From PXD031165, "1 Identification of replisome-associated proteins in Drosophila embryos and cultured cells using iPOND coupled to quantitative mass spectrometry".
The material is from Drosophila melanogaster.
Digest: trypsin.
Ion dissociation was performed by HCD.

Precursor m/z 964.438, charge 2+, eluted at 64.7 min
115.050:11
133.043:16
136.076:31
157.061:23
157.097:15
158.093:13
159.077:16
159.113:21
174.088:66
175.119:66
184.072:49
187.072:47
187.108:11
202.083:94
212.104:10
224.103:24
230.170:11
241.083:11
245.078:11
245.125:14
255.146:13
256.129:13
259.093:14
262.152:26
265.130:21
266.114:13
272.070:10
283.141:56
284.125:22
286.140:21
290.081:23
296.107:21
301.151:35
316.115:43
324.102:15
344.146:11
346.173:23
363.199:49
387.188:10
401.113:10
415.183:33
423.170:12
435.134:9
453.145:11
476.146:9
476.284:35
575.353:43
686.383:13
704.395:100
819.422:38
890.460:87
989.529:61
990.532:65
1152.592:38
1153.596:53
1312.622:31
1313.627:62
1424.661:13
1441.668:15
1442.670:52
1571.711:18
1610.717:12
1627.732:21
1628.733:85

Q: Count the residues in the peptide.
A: 17 amino acid residues.

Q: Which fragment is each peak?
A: y(6) at 704.395 | b(2) at 202.083 | y(8) at 890.460 | y(1) at 175.119 | a(2) at 174.088 | y(9) iso1 at 990.532 | y(9) at 989.529 | b(3)-18 at 283.141 | y(10) iso1 at 1153.596 | b(2)-18 at 184.072 | y(3) at 363.199 | internal GE at 187.072 | y(5) at 575.353 | internal GEE at 316.115 | y(10) at 1152.592 | y(7) at 819.422 | y(4) at 476.284 | b(3) at 301.151 | internal VGEE at 415.183 | imm(Y) at 136.076 | y(11) at 1312.622 | y(2) at 262.152 | y(3)-17 at 346.173 | internal EC(+57.02) at 290.081 | b(3)-17 at 284.125 | internal VGE at 286.140 | internal C(+57.02)Y-28 at 296.107 | internal SV-28 at 159.113 | y(14) at 1627.732 | imm(C(cam)) at 133.043 | internal GE-28 at 159.077 | internal VG at 157.097 | internal C(+57.02)Y at 324.102 | y(12) at 1441.668 | internal EE at 259.093 | y(2)-17 at 245.125 | y(6)-18 at 686.383 | y(1)-17 at 158.093 | y(14)-17 at 1610.717 | internal C(+57.02)YV at 423.170 | internal EE-18 at 241.083 | internal EC(+57.02)Y at 453.145 | internal DE at 245.078 | internal DEV at 344.146 | internal SV at 187.108 | internal EC(+57.02)-18 at 272.070 | internal EC(+57.02)Y-18 at 435.134 | internal GEEC(+57.02) at 476.146

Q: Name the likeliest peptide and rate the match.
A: {"NSVGEEC(+57.02)YVADEVITSR": "confident, 99%"}

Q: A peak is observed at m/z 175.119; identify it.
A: Identity of m/z 175.119: y(1) - the last residue (R), charge 1+.